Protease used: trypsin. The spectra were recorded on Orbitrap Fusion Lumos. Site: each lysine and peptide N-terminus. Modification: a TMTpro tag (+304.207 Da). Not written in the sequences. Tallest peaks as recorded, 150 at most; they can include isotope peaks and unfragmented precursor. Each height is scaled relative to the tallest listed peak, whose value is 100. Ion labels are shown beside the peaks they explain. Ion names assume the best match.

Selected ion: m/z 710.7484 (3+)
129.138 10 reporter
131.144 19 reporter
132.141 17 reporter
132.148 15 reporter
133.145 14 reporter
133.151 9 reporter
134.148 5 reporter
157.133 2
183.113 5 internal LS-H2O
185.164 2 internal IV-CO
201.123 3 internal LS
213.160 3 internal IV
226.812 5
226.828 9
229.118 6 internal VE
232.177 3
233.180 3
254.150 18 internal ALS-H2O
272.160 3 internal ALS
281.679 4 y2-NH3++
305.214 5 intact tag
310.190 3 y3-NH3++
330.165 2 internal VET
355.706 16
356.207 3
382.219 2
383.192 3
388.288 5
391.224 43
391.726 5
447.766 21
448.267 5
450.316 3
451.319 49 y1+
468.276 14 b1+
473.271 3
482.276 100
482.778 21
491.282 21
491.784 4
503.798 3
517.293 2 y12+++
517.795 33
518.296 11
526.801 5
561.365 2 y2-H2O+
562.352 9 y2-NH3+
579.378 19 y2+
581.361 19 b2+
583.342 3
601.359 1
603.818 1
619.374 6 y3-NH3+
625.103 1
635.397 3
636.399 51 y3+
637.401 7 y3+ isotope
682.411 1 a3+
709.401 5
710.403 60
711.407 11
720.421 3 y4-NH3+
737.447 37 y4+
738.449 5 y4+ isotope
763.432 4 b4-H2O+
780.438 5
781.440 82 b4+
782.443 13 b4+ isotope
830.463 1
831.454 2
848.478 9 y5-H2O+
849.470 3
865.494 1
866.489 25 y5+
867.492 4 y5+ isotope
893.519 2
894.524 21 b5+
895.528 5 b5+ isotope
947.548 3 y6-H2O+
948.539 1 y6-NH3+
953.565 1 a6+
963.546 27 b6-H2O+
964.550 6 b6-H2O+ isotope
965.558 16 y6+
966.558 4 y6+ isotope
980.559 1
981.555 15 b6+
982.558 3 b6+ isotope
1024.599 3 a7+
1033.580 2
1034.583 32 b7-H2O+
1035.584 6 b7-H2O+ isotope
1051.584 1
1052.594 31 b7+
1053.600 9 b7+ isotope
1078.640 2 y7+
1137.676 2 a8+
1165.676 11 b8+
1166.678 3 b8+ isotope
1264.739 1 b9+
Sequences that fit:
1. YIEALSAIVETGQK: 99%
PTMs: only the fixed ones; Calculated monoisotopic mass: 2129.2229 Da; Precursor error: +0.2 ppm; Intensity explained: 62%; Backbone bonds with an ion: 12 of 13; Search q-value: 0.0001; Precursor neutral mass: 2129.223 Da; Order not shown by the fragments: E3-A4